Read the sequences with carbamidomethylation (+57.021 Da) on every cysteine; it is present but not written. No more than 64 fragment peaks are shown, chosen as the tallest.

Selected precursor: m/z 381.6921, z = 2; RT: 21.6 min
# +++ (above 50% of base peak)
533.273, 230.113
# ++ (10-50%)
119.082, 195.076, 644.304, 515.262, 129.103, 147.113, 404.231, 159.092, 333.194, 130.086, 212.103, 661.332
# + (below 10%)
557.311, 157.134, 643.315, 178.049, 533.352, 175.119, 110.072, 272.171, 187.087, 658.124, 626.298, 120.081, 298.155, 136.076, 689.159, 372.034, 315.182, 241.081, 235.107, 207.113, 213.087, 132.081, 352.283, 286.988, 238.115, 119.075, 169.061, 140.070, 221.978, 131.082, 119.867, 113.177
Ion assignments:
  129.103 y1-H2O
  130.086 y1-NH3
  147.113 y1
  159.092 imm W
  212.103 b2-H2O
  213.087 b2-NH3
  230.113 b2
  315.182 y2-H2O
  333.194 y2
  404.231 y3
  515.262 y4-H2O
  533.273 y4
  643.315 y5-H2O
  644.304 y5-NH3
  661.332 y5
Peptide: TQEAWK, probability 0.99
Theoretical neutral mass: 761.3708 Da; Explained intensity: 72%; Bond coverage: 5 of 5; Protein match: Small ribosomal subunit protein mS39 (PTCD3, Q96EY7); Protein's organism: Homo sapiens; Neutral mass: 761.370 Da

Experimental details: The sample was obtained from Homo sapiens. Protease: trypsin. Ion dissociation was performed by HCD.